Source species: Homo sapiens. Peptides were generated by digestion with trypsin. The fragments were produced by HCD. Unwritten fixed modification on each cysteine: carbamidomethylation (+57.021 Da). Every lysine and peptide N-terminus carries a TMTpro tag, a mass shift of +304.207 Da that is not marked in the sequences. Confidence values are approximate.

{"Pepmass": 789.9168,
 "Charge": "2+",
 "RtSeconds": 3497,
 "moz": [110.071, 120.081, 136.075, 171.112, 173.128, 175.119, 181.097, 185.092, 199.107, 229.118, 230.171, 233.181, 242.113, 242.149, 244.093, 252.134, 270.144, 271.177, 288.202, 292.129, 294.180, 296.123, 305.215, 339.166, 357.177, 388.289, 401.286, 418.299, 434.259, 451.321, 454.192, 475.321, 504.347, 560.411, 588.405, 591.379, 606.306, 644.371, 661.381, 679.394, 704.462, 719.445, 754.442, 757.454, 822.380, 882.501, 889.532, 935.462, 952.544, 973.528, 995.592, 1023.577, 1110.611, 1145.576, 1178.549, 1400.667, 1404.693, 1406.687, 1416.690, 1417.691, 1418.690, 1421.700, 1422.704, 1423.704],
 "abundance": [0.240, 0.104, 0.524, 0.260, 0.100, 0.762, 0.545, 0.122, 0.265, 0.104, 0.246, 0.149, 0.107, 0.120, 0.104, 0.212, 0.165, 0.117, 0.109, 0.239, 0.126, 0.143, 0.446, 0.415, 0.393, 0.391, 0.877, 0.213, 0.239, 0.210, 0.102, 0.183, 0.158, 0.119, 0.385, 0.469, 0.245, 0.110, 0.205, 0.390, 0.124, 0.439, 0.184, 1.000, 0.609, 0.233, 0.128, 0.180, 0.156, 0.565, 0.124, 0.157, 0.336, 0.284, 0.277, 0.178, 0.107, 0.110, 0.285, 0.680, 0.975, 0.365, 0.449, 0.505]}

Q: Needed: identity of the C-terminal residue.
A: R, arginine.

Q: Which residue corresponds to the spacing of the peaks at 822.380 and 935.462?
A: It works out to 113.082, which fits leucine or isoleucine (L/I) (residue mass 113.084).

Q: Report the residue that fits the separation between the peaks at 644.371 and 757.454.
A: A gap of 113.083 fits leucine or isoleucine (L/I), residue mass 113.084.

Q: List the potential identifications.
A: EGDTDIQDLLR
Posterior probability: 99%

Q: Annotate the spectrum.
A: y6 (757.454); y3 (401.286); y1 (175.119); b5 (822.380); y8 (973.528); intact tag (305.215); int DIQ (357.177); y10 (1145.576); b8 (1178.549); b3 (606.306); b1 (434.259); b6 (935.462); y2-NH3 (271.177); y5 (644.371); y2 (288.202)